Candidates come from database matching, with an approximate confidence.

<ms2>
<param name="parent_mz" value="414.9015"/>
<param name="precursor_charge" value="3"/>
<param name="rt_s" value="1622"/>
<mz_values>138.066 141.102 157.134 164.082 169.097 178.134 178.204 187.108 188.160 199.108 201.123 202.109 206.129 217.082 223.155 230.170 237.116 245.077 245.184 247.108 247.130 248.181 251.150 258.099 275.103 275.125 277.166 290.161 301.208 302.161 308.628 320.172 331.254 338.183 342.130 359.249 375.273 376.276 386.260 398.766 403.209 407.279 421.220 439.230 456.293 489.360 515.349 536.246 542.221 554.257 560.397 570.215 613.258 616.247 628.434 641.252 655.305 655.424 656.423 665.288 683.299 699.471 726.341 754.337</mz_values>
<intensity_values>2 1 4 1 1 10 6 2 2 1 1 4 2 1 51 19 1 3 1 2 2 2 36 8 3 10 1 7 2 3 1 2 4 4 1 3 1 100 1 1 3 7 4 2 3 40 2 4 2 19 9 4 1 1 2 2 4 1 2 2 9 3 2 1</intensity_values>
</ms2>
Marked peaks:
376.276,y1 +K[TMT6plex]
489.360,y2 +L
245.184,y2^2
560.397,y3 +A
251.150,b2 +HI
338.183,b3 +S
439.230,b4 +T
554.257,b5 +D
683.299,b6 +E
754.337,b7 +A
359.249,y1-NH3
320.172,b3-H2O
421.220,b4-H2O
536.246,b5-H2O
665.288,b6-H2O
223.155,a2
655.305,a6
726.341,a7
201.123,IS internal
217.082,TD internal
245.077,DE internal
230.170,intact tag
Proposed peptides:
#1 HISTDEALK[TMT6plex] [99%]
Molecular formula: C51[13C]4H92N13[15N]O18; Theoretical neutral mass: 1241.6819 Da; Error: +0.7 ppm; Matched intensity: 73%; From protein: Peroxisomal bifunctional enzyme (Ehhadh, Q9DBM2); Position in protein: 155-163; Taxon: Mus musculus; Precursor neutral mass: 1241.683 Da; Order taken from the database: H1-I2

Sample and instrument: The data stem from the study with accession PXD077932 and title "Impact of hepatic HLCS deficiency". The biological source of the sample is Mus musculus. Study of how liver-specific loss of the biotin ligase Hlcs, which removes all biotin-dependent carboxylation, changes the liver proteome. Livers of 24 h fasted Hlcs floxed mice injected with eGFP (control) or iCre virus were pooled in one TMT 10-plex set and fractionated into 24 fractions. Proteolytic enzyme: trypsin. MS/MS on Orbitrap Fusion Lumos, fragmentation by HCD.